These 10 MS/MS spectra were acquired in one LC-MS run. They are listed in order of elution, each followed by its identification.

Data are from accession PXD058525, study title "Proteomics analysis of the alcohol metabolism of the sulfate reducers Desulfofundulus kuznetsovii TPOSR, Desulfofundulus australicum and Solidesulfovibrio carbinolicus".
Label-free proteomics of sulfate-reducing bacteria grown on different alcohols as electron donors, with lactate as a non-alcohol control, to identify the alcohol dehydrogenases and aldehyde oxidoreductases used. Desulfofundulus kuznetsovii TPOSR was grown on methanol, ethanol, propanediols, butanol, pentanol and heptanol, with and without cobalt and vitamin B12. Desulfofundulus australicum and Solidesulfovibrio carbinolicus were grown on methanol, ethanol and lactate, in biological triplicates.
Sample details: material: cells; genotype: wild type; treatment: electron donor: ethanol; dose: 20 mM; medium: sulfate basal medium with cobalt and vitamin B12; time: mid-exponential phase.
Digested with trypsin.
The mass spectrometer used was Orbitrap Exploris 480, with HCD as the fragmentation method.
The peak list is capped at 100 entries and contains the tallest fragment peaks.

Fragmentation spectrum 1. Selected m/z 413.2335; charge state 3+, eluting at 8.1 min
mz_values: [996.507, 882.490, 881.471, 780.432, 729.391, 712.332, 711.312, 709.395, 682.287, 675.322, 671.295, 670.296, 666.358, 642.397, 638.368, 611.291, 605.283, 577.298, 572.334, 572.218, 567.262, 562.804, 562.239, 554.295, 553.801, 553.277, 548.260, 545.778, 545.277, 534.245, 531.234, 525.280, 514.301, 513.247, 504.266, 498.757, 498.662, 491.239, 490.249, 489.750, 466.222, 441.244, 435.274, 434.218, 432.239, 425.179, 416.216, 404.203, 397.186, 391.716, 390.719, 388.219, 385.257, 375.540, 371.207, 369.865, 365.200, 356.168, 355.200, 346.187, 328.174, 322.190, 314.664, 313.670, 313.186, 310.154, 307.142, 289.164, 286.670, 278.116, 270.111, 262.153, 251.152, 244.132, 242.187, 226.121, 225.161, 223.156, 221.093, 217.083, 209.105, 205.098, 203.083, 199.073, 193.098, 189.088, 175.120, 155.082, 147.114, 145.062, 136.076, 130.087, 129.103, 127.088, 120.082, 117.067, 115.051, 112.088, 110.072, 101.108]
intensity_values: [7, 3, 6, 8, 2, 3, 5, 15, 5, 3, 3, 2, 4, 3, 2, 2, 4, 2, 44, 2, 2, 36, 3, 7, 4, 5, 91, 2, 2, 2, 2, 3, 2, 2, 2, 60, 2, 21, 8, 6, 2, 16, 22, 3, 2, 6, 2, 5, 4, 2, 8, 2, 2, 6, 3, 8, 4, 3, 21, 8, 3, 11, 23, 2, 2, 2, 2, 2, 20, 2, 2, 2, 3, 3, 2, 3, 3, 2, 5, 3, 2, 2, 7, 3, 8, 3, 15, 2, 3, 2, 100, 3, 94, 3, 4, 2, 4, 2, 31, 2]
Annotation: 498.757 -> y8++; 572.334 -> y4; 562.804 -> y9++; 110.072 -> imm(H); 435.274 -> y3; 355.200 -> y5++; 286.670 -> y4++; 441.244 -> y7++; 709.395 -> y5; 175.120 -> y1; 322.190 -> y2; 780.432 -> y6; 390.719 -> y6++; 490.249 -> y8-NH3++; 554.295 -> y9-NH3++; 996.507 -> y8; 425.179 -> internal-DTAH; 489.750 -> y8-H2O++; 881.471 -> y7; 375.540 -> y9+++; 666.358 -> b6; 120.082 -> imm(F); 553.801 -> y9-H2O++; 225.161 -> b2-NH3; 638.368 -> a6; 432.239 -> y7-H2O++; 416.216 -> internal-KDTA; 242.187 -> b2; 310.154 -> internal-TAH; 101.108 -> imm(K); 112.088 -> imm(R-NH3)
Top candidate: LKDTAHHLFR [secure]
Modified residues: none | Error: +4.8 ppm | Source protein: Uncharacterized protein (C3Y92_19740, A0A4P6I5J0) | Residues: 62-71

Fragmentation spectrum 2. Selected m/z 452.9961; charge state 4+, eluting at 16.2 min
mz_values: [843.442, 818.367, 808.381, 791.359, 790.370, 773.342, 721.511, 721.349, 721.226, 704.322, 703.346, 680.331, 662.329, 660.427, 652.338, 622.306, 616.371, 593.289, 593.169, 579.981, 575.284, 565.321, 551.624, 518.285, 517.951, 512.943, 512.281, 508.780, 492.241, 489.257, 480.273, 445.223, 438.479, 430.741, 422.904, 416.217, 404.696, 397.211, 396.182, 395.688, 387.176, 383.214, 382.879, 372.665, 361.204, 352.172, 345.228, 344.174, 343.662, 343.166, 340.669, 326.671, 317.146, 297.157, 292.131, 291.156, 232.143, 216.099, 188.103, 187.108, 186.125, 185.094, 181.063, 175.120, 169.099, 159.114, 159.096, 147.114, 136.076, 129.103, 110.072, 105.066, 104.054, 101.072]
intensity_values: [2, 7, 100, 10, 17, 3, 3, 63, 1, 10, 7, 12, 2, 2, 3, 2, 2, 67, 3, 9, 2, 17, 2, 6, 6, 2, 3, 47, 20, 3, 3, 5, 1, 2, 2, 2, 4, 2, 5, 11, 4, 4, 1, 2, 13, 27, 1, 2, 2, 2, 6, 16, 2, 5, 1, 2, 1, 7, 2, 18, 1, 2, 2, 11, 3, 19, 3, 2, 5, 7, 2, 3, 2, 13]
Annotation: 508.780 -> y9++; 565.321 -> y10++; 680.331 -> b5; 175.120 -> y1; 579.981 -> y14+++; 340.669 -> b5++; 518.285 -> y13+++ iso1; 517.951 -> y13+++; 480.273 -> y8++; 159.096 -> imm(W); 652.338 -> a5; 430.741 -> y7++; 397.211 -> b6++; 110.072 -> imm(H); 662.329 -> b5-H2O; 843.442 -> y7-NH3; 422.904 -> y11+++; 345.228 -> y3; 232.143 -> y2
Top candidate: AWREHLGVTREELGR [secure]
Modified residues: none | Error: +6.1 ppm | Source protein: XRE family transcriptional regulator (C3Y92_19580, A0A4P6HS70) | Residues: 35-49

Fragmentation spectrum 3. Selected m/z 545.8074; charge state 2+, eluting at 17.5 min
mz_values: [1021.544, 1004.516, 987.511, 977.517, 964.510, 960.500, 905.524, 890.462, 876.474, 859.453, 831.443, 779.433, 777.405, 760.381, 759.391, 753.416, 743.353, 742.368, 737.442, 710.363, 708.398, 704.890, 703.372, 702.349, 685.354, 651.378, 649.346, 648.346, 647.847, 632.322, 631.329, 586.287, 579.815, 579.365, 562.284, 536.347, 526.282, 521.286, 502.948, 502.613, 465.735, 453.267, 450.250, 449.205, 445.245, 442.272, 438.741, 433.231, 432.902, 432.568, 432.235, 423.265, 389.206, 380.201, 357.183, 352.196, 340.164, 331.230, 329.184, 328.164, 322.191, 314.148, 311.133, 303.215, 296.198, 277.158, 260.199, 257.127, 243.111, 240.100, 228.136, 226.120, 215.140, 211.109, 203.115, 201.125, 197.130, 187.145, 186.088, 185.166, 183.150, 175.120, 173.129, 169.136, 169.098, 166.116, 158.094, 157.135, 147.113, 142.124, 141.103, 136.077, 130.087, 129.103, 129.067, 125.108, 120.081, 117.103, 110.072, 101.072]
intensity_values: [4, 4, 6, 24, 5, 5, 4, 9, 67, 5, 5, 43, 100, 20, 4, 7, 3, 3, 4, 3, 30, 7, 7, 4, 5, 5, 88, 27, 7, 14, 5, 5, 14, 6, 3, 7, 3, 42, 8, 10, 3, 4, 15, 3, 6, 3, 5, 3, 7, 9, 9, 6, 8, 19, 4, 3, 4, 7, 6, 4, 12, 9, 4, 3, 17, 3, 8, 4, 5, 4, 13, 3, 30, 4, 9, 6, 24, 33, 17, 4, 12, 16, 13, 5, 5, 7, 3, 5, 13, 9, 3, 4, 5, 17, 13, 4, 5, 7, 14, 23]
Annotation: 777.405 -> y6; 649.346 -> y5; 876.474 -> y7; 521.286 -> y4; 187.145 -> a2; 215.140 -> b2; 977.517 -> y8; 197.130 -> b2-H2O; 101.072 -> imm(Q); 760.381 -> y6-NH3; 296.198 -> b3-H2O; 175.120 -> y1; 450.250 -> y3; 632.322 -> y5-NH3; 228.136 -> internal-VQ; 173.129 -> internal-TV-CO; 322.191 -> y2; 432.235 -> y3-H2O; 389.206 -> y6++; 201.125 -> internal-TV; 329.184 -> internal-TVQ; 859.453 -> y7-NH3; 438.741 -> y7++; 120.081 -> imm(F); 960.500 -> y8-NH3; 257.127 -> internal-QQ; 328.164 -> internal-QQA; 158.094 -> y1-NH3; 442.272 -> b4
Top candidate: LTVQQAQFR [secure]
Modified residues: none | Error: +6.6 ppm | Source protein: TolC family protein (C3Y92_01715, A0A4P6HH02) | Residues: 487-495
Apparently also in the isolation window: AGGQAGDLYLK/2 at m/z 546.79, with 129.067 -> b2; 147.113 -> y1; 186.088 -> b3; 260.199 -> y2; 314.148 -> b4; 423.265 -> y3; 536.347 -> y4; 651.378 -> y5; 708.398 -> y6; 779.433 -> y7; 964.510 -> y9; 1021.544 -> y10

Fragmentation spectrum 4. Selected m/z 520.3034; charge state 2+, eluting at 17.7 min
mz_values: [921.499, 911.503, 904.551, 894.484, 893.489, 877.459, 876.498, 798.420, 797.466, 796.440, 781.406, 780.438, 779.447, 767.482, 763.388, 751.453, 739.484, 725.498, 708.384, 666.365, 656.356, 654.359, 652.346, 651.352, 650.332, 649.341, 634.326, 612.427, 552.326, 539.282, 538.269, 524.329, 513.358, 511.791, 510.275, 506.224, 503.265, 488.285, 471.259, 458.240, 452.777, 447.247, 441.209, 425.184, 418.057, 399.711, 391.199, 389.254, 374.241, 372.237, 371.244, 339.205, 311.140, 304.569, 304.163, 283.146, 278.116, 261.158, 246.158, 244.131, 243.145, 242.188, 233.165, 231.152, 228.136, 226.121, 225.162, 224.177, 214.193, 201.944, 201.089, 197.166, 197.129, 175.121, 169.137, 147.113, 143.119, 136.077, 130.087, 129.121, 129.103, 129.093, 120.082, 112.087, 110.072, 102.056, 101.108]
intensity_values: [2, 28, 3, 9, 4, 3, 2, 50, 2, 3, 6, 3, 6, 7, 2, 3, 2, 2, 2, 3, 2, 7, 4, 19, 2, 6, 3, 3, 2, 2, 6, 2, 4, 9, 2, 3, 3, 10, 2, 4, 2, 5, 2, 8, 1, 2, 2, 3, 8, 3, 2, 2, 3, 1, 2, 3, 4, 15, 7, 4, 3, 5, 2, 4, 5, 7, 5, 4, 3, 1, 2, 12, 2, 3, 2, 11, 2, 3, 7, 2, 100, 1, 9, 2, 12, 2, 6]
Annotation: 129.103 -> y1-H2O; 798.420 -> y6; 911.503 -> y7; 651.352 -> y5; 261.158 -> y2; 147.113 -> y1; 488.285 -> y4; 511.791 -> parent-NH3++; 120.082 -> imm(F); 894.484 -> y7-NH3; 374.241 -> y3; 425.184 -> internal-FYN; 130.087 -> y1-NH3; 649.341 -> b5-NH3; 538.269 -> internal-LFYN; 101.108 -> a1; 779.447 -> b6; 242.188 -> b2; 447.247 -> b7++; 225.162 -> b2-NH3; 228.136 -> internal-NL; 224.177 -> b2-H2O; 893.489 -> b7; 244.131 -> y2-NH3; 278.116 -> internal-YN; 214.193 -> a2; 666.365 -> b5; 311.140 -> internal-FY; 283.146 -> internal-FY-CO; 751.453 -> a6; 389.254 -> b3; 136.077 -> imm(Y); 243.145 -> y2-H2O; 634.326 -> y5-NH3; 552.326 -> b4; 391.199 -> y6-NH3++; 524.329 -> a4; 371.244 -> b3-H2O; 471.259 -> y4-NH3; 399.711 -> y6++
Top candidate: KLFYNLNK [secure]
Modified residues: none | Error: +5.8 ppm | Source protein: RNA polymerase sigma factor (C3Y92_10115, A0A4P6HK86) | Residues: 187-194

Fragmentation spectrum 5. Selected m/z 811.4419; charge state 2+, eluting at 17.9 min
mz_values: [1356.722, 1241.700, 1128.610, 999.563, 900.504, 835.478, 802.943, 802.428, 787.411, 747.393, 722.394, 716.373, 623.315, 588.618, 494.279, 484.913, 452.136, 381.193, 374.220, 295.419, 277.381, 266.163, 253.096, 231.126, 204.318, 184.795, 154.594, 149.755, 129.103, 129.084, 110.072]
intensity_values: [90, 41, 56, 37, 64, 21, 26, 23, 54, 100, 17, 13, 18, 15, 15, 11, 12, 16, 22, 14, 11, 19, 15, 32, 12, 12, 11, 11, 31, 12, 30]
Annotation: 747.393 -> y14++; 1356.722 -> y13; 900.504 -> y9; 1128.610 -> y11; 787.411 -> y8; 1241.700 -> y12; 999.563 -> y10; 110.072 -> imm(H); 802.943 -> parent-NH3++; 802.428 -> parent-H2O++; 374.220 -> y4; 835.478 -> b7; 266.163 -> b2; 623.315 -> b5; 722.394 -> b6; 381.193 -> b3; 494.279 -> b4; 253.096 -> internal-HD; 716.373 -> y7
Top candidate: KHDLEVIAVQDAAGR [secure]
Modified residues: none | Error: +6.7 ppm | Source protein: Valine--tRNA ligase (valS, A0A4P6HFE9) | Residues: 290-304

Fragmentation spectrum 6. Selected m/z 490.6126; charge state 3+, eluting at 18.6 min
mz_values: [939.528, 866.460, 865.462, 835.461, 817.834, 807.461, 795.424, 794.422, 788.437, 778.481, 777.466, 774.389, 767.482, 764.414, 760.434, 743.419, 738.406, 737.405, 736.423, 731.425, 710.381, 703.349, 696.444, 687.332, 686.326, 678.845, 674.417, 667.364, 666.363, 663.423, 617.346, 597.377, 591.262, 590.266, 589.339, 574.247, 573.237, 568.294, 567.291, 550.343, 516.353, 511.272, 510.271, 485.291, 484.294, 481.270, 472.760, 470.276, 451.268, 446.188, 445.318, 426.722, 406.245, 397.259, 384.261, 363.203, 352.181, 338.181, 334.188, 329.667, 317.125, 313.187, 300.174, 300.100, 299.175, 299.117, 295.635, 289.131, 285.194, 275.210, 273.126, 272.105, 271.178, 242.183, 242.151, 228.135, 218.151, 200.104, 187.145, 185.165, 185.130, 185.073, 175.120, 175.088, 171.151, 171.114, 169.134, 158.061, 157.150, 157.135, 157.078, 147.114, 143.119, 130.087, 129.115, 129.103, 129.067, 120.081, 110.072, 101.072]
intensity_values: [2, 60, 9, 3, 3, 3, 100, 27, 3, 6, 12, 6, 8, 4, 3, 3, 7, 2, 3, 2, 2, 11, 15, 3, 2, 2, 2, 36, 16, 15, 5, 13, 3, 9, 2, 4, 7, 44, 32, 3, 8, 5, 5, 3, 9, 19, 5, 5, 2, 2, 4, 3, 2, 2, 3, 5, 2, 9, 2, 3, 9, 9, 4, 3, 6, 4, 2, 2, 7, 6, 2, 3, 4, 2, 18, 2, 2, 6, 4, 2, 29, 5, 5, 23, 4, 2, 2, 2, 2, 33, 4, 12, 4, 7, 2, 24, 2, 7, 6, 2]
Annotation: 129.103 -> y1-H2O; 696.444 -> y6; 597.377 -> y5; 147.114 -> y1; 703.349 -> b6; 590.266 -> b5; 484.294 -> y4; 767.482 -> y7; 573.237 -> b5-NH3; 130.087 -> y1-NH3; 110.072 -> imm(H); 774.389 -> b7; 295.635 -> b5++; 686.326 -> b6-NH3; 397.259 -> y3; 352.181 -> b6++
Top candidate: KEM[+15.9949]ANIAVLSHLK [probable]
Modified residues: oxidation on M3 | Error: +6.0 ppm | Source protein: TolC family protein (C3Y92_01715, A0A4P6HH02) | Residues: 229-241
Apparently also in the isolation window: IAGAVGFSTR/2 at m/z 489.77, with 175.120 -> y1; 185.130 -> b2; 242.151 -> b3; 313.187 -> b4; 363.203 -> y3; 510.271 -> y4; 567.291 -> y5; 666.363 -> y6; 794.422 -> y8; 865.462 -> y9

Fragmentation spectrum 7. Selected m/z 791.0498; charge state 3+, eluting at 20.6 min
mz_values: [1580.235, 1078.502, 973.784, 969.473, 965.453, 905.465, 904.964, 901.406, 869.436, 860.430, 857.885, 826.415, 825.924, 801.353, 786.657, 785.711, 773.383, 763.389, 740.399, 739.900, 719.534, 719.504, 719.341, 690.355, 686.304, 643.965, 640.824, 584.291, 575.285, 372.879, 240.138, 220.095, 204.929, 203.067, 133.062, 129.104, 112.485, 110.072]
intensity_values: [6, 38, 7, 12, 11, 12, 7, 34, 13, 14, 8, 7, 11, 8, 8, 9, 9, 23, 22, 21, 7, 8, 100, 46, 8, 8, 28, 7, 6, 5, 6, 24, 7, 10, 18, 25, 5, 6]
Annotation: 690.355 -> b13++; 640.824 -> b12++; 220.095 -> y2; 763.389 -> b7; 740.399 -> b14++ iso1; 739.900 -> b14++; 133.062 -> y1; 860.430 -> b8; 869.436 -> b17++; 905.465 -> b18++ iso1; 825.924 -> b16++; 203.067 -> y2-NH3; 904.964 -> b18++; 584.291 -> b11++; 110.072 -> imm(H); 575.285 -> b11-H2O++
Top candidate: DRAPVSHPGSYLVVGDSAQGSASN [probable]
Modified residues: none | Error: +3.2 ppm | Source protein: YkuD domain-containing protein (C3Y92_08190, A0A4P6HML1) | Residues: 328-351

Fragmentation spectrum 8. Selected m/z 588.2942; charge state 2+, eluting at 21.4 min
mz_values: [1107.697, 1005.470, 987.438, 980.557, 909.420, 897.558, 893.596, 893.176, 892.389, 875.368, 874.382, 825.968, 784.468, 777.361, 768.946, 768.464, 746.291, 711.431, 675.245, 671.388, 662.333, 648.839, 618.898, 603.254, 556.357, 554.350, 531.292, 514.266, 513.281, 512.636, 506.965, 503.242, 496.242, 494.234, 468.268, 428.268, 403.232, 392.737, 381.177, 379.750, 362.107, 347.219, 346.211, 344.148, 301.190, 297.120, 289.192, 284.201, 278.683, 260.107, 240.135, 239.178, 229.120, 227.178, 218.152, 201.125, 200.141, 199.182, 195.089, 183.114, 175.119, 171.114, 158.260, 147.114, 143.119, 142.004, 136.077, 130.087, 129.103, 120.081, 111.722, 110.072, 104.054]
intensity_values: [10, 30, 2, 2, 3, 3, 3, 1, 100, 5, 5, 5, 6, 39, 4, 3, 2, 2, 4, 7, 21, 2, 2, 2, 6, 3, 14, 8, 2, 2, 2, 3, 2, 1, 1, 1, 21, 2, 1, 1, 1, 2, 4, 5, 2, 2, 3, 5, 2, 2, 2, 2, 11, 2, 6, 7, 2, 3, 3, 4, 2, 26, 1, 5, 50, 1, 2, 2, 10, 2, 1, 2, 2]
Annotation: 892.389 -> y9; 143.119 -> a2; 777.361 -> y8; 1005.470 -> y10; 171.114 -> b2; 403.232 -> y5; 662.333 -> y7; 531.292 -> y6; 129.103 -> y1-H2O; 514.266 -> y6-NH3; 201.125 -> y2-NH3; 218.152 -> y2; 344.148 -> internal-IDD; 875.368 -> y9-NH3; 284.201 -> b3; 874.382 -> y9-H2O; 147.114 -> y1; 346.211 -> y4; 199.182 -> internal-LI-CO; 503.242 -> y10++; 289.192 -> y3; 496.242 -> b5-H2O; 200.141 -> y2-H2O; 227.178 -> internal-LI; 130.087 -> y1-NH3; 104.054 -> imm(M); 260.107 -> internal-MQ; 362.107 -> internal-DDM; 494.234 -> y10-H2O++
Top candidate: GLIDDMQGGAAK [secure]
Modified residues: none | Error: +7.3 ppm | Source protein: Methyl-accepting chemotaxis protein (C3Y92_02565, A0A4P6HY14) | Residues: 668-679
Apparently also in the isolation window: LDNGEKPLLLDVRGPK/3 at m/z 588.68, with 229.120 -> b2; 301.190 -> y3; 556.357 -> y5; 671.388 -> y6; 784.468 -> y7; 897.558 -> y8; 1107.697 -> y10

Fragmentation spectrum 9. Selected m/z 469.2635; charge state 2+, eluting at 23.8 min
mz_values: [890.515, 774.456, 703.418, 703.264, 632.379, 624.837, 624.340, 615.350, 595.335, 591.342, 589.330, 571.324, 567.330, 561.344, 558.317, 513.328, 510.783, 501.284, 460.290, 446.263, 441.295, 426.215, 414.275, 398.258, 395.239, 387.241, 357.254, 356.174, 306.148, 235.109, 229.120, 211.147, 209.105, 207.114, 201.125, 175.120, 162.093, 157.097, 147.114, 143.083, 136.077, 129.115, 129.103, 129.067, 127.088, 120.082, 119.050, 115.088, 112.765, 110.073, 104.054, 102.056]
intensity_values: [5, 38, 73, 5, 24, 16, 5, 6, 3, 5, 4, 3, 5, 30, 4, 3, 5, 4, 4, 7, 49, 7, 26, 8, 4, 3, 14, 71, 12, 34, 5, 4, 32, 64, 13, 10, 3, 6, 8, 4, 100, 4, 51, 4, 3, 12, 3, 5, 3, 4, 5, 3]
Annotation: 136.077 -> imm(Y); 703.418 -> y7; 207.114 -> a2; 129.103 -> y1-H2O; 774.456 -> y8; 235.109 -> b2; 561.344 -> y5; 414.275 -> y4; 632.379 -> y6; 357.254 -> y3; 120.082 -> imm(F); 306.148 -> b3; 147.114 -> y1; 615.350 -> y6-NH3; 115.088 -> internal-AA-CO; 143.083 -> internal-AA; 211.147 -> internal-PL
Top candidate: YAAAFGPLK [secure]
Modified residues: none | Error: +5.9 ppm | Source protein: Carbohydrate kinase family protein (C3Y92_08735, A0A4P6HKX3) | Residues: 303-311

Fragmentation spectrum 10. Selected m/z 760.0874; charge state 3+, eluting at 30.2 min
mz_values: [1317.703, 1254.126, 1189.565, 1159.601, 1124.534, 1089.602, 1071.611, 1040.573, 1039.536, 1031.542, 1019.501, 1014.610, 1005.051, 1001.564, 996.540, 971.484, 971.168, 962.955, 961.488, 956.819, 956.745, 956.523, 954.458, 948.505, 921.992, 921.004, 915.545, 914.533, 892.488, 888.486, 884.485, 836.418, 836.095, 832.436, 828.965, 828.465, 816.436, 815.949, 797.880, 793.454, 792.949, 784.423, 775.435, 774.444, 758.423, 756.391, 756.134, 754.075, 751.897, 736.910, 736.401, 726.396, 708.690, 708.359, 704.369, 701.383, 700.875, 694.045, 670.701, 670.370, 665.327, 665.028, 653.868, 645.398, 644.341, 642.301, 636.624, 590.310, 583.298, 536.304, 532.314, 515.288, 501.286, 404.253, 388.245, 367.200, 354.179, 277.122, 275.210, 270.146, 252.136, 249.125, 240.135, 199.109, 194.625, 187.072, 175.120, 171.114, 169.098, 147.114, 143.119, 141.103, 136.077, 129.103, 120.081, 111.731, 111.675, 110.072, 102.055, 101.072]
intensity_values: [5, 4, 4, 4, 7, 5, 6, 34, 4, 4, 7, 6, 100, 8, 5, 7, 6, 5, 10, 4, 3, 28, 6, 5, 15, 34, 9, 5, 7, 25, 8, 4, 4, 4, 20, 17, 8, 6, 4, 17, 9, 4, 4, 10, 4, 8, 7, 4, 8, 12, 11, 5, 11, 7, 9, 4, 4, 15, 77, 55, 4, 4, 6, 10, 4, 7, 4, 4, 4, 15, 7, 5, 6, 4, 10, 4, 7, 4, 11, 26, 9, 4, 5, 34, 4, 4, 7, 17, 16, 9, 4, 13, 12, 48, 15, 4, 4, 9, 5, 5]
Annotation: 1005.051 -> y20++; 670.701 -> y20+++ iso1; 670.370 -> y20+++; 1040.573 -> y21++; 199.109 -> b2; 921.004 -> y18++; 956.523 -> y19++; 270.146 -> b3; 828.965 -> y16++ iso1; 793.454 -> y15++ iso1; 171.114 -> a2; 828.465 -> y16++; 694.045 -> y21+++; 536.304 -> y10++; 736.401 -> y14++; 388.245 -> y3; 252.136 -> y4++; 792.949 -> y15++; 892.488 -> y17++; 175.120 -> y1; 354.179 -> internal-PAGQ; 1071.611 -> y10; 996.540 -> y20-NH3++; 240.135 -> internal-APA; 726.396 -> y22+++; 101.072 -> imm(Q); 644.341 -> y12++; 583.298 -> y5-NH3; 754.075 -> parent-H2O+++; 701.383 -> y13++ iso1; 700.875 -> y13++; 784.423 -> y15-NH3++; 194.625 -> y3++; 367.200 -> b4
Top candidate: TPAPAGQALALTDASLSLPDGRR [probable]
Modified residues: none | Error: +14.3 ppm | Source protein: ABC transporter ATP-binding protein (C3Y92_14590, A0A4P6HNY4) | Residues: 357-379